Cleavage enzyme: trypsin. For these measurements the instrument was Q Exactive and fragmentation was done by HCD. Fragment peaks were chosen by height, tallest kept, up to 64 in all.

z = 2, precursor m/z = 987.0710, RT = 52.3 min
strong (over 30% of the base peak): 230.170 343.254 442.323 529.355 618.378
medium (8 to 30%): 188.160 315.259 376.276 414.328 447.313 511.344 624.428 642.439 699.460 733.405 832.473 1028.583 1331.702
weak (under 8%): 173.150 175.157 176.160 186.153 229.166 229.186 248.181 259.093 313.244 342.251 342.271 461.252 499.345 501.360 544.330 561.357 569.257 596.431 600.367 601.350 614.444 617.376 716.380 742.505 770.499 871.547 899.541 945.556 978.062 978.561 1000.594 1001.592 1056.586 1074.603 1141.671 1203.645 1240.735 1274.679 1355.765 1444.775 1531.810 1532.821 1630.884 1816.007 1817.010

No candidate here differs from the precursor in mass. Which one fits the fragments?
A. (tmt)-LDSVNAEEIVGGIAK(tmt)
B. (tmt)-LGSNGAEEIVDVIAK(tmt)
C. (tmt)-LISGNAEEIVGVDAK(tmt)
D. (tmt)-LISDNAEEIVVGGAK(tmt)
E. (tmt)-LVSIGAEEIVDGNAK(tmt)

The peptide is (tmt)-LVSIGAEEIVDGNAK(tmt) (E). Matched ions (b and y): 4 for A, 5 for B, 4 for C, 6 for D and 25 for E.

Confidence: 99%
Interpreted peaks: 376.276 = y1; 447.313 = y2; 561.357 = y3; 618.378 = y4; 733.405 = y5; 832.473 = y6; 945.556 = y7; 1074.603 = y8; 1203.645 = y9; 1274.679 = y10; 1331.702 = y11; 1444.775 = y12; 1531.810 = y13; 1630.884 = y14; 343.254 = b1; 442.323 = b2; 529.355 = b3; 642.439 = b4; 699.460 = b5; 770.499 = b6; 899.541 = b7; 1028.583 = b8; 1141.671 = b9; 1240.735 = b10; 1355.765 = b11; 544.330 = y3-NH3; 600.367 = y4-H2O; 601.350 = y4-NH3; 716.380 = y5-NH3; 1056.586 = y8-H2O; 511.344 = b3-H2O; 624.428 = b4-H2O; 315.259 = a1; 414.328 = a2; 501.360 = a3; 614.444 = a4; 742.505 = a6; 871.547 = a7; 1000.594 = a8; 978.062 = prec-H2O 2+; 978.561 = prec-NH3 2+; 259.093 = EE internal; 230.170 = tag ion; 1001.592 = a8 13C; 1532.821 = y13 13C